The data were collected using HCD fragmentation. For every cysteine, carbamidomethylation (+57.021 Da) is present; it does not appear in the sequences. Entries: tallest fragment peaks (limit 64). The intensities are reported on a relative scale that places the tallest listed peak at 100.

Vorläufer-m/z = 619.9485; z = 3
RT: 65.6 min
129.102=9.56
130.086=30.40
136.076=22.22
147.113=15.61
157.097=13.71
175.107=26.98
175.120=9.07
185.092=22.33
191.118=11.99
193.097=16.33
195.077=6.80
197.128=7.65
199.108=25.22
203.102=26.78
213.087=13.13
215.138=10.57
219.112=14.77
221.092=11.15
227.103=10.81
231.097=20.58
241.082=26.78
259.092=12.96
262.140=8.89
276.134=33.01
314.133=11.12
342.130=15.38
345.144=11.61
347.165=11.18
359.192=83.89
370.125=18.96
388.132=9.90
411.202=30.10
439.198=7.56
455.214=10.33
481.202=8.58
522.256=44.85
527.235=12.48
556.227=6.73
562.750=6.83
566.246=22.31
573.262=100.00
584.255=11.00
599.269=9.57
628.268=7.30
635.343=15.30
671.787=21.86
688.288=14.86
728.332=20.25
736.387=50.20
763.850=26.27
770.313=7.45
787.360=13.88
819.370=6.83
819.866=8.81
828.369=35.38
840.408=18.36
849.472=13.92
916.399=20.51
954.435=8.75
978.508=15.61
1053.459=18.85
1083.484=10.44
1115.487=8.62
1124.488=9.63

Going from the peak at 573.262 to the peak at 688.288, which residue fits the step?
The peaks are 115.026 apart, matching aspartate (D) with residue mass 115.027.

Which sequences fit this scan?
{"TTEALSMAHEVDPEGDR": "99%"}

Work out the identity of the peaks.
- a2, 175.107
- y1, 175.120
- b2-H2O, 185.092
- b2, 203.102
- b3-H2O, 314.133
- internal DPE, 342.130
- y3, 347.165
- internal HEVD, 481.202
- y9^2+, 527.235
- y5-NH3, 556.227
- y10^2+, 562.750
- y5, 573.262
- y11^2+, 628.268
- y12^2+, 671.787
- y6, 688.288
- y13^2+, 728.332
- y14^2+, 763.850
- y7, 787.360
- y15-H2O^2+, 819.370
- y15-NH3^2+, 819.866
- y15^2+, 828.369
- y8, 916.399
- y9, 1053.459
- y10, 1124.488